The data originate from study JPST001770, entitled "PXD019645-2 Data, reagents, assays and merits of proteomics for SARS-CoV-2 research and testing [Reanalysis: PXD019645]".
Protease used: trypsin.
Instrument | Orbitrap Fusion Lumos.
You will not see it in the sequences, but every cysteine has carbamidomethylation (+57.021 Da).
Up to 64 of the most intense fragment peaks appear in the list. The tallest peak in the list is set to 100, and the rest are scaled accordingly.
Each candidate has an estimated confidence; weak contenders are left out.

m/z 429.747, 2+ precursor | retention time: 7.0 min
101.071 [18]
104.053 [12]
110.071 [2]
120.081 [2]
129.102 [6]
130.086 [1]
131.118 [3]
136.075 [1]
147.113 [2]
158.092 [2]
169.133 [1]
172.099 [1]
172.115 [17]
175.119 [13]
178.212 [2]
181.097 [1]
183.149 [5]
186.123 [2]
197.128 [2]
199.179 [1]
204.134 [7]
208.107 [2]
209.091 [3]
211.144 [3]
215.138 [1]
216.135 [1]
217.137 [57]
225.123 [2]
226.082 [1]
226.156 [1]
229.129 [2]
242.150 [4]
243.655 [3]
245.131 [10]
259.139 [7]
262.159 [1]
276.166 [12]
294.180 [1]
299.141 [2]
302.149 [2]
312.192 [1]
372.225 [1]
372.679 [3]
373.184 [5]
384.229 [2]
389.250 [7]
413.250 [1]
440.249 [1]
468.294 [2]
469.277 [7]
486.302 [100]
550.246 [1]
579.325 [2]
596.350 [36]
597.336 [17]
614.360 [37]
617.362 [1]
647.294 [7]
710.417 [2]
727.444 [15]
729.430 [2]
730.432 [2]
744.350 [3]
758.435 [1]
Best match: MLQPITR
Est. probability: 0.70
Alternatives: MLQPLTR, probability 0.25
The sequence fits with Ile and with Leu.
Measured neutral mass: 857.479 Da
Explained peaks (first sequence):
486.302,y4
217.137,a2
614.360,y5
596.350,y5-H2O
101.071,imm(Q)
597.336,y5-NH3
727.444,y6
175.119,y1
276.166,y2
104.053,imm(M)
245.131,b2
259.139,y2-NH3
469.277,y4-NH3
389.250,y3
183.149,internal PI-CO
242.150,internal LQ
211.144,internal PI
243.655,y4++
197.128,internal IT-H2O
468.294,y4-H2O
710.417,y6-NH3
158.092,y1-NH3
312.192,internal PIT
215.138,internal IT
372.225,y3-NH3
294.180,internal PIT-H2O
440.249,internal QPIT